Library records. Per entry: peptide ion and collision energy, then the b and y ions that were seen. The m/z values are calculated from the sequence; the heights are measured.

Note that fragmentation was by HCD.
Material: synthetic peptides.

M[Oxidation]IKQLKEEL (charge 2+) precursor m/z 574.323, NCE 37
[132.102, 967](y1)  [261.127, 571](b2)  [389.222, 222](b3)  [444.263, 539](y7++)
[517.280, 666](b4)  [518.282, 919](y4)  [630.364, 999](b5)  [631.366, 491](y5)
[759.425, 349](y6)  [887.520, 951](y7)

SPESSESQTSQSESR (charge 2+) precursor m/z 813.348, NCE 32
[175.119, 80](y1)  [185.092, 410](b2)  [262.151, 250](y2)  [314.135, 519](b3)
[391.194, 70](y3)  [401.167, 190](b4)  [478.226, 230](y4)  [488.199, 70](b5)
[606.284, 120](y5)  [617.241, 90](b6)  [693.316, 420](y6)  [704.273, 70](b7)
[721.305, 40](y13++)  [769.832, 310](y14++)  [794.364, 539](y7)  [832.332, 50](b8)
[922.422, 330](y8)  [1009.454, 999](y9)  [1138.497, 440](y10)  [1225.529, 669](y11)
[1312.561, 819](y12)  [1441.604, 310](y13)

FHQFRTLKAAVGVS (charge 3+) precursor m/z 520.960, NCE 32
[106.050, 549](y1)  [205.118, 130](y2)  [262.140, 20](y3)  [285.135, 999](b2)
[358.685, 20](b5++)  [361.208, 10](y4)  [409.209, 10](b6++)  [413.193, 200](b3)
[432.245, 20](y5)  [465.751, 30](b7++)  [529.798, 100](b8++)  [560.262, 20](b4)
[565.317, 180](b9++)  [574.843, 20](y11++)  [600.835, 280](b10++)  [638.872, 140](y12++)
[650.370, 130](b11++)  [678.880, 589](b12++)  [707.402, 50](y13++)  [716.363, 30](b5)
[728.415, 70](b13++)  [817.410, 20](b6)  [845.509, 20](y9)  [930.494, 110](b7)
[1058.589, 20](b8)  [1200.664, 10](b10)

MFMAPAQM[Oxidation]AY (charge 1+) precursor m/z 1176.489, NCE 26
[279.116, 20](b2)  [400.154, 20](y3)  [410.157, 50](b3)  [481.194, 50](b4)
[528.212, 70](y4)  [578.247, 20](b5)  [649.284, 20](b6)  [696.302, 999](y6)
[767.339, 190](y7)  [777.342, 80](b7)  [898.380, 40](y8)  [924.378, 120](b8)
[995.415, 100](b9)

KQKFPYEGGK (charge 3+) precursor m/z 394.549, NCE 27
[147.113, 130](y1)  [204.134, 90](y2)  [257.161, 90](b2)  [261.156, 529](y3)
[266.666, 110](b4++)  [315.192, 90](b5++)  [325.661, 759](y6++)  [385.256, 120](b3)
[390.198, 579](y4)  [396.724, 70](b6++)  [399.195, 70](y7++)  [461.245, 60](b7++)
[463.243, 120](y8++)  [489.756, 20](b8++)  [518.267, 549](b9++)  [527.272, 340](y9++)
[532.324, 130](b4)  [553.262, 659](y5)  [650.314, 999](y6)  [797.383, 330](y7)

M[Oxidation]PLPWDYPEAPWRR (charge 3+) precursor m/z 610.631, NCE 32
[175.119, 60](y1)  [245.095, 160](b2)  [307.680, 20](y4++)  [343.198, 110](y5++)
[358.180, 180](b3)  [456.246, 50](y7++)  [537.778, 519](y8++)  [595.291, 90](y9++)
[614.352, 20](y4)  [685.389, 40](y5)  [688.331, 110](y10++)  [736.857, 999](y11++)
[793.399, 90](y12++)  [841.926, 80](y13++)  [911.485, 30](y7)  [1074.548, 10](y8)

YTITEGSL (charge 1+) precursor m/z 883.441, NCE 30
[132.102, 130](y1)  [219.134, 210](y2)  [265.118, 999](b2)  [276.155, 290](y3)
[378.202, 140](b3)  [405.198, 140](y4)  [479.250, 390](b4)  [506.246, 460](y5)
[608.293, 50](b5)  [619.330, 90](y6)  [665.314, 90](b6)  [752.346, 50](b7)

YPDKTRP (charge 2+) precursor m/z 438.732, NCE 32
[251.161, 30](y4++)  [261.123, 40](b2)  [272.172, 80](y2)  [308.674, 50](y5++)
[357.201, 999](y6++)  [373.219, 150](y3)  [376.150, 30](b3)  [501.314, 340](y4)
[616.341, 480](y5)  [713.394, 290](y6)

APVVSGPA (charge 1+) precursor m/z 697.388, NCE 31
[169.097, 310](b2)  [187.108, 519](y2)  [244.129, 290](y3)  [268.166, 999](b3)
[331.161, 110](y4)  [367.234, 719](b4)  [430.230, 250](y5)  [454.266, 240](b5)
[511.287, 370](b6)

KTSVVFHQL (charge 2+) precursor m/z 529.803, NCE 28
[132.102, 27](y1)  [230.150, 202](b2)  [260.160, 297](y2)  [317.182, 27](b3)
[397.219, 445](y3)  [400.227, 270](b7++)  [416.250, 81](b4)  [464.256, 999](b8++)
[515.319, 135](b5)  [544.288, 351](y4)  [643.356, 283](y5)  [662.387, 135](b6)
[742.425, 108](y6)  [799.446, 621](b7)  [829.457, 594](y7)  [930.504, 594](y8)

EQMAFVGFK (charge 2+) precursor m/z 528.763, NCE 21
[147.113, 100](y1)  [258.108, 290](b2)  [294.181, 70](y2)  [351.203, 709](y3)
[389.149, 40](b3)  [400.212, 260](y7++)  [450.271, 589](y4)  [460.186, 10](b4)
[464.241, 40](y8++)  [597.340, 909](y5)  [668.377, 829](y6)  [799.417, 999](y7)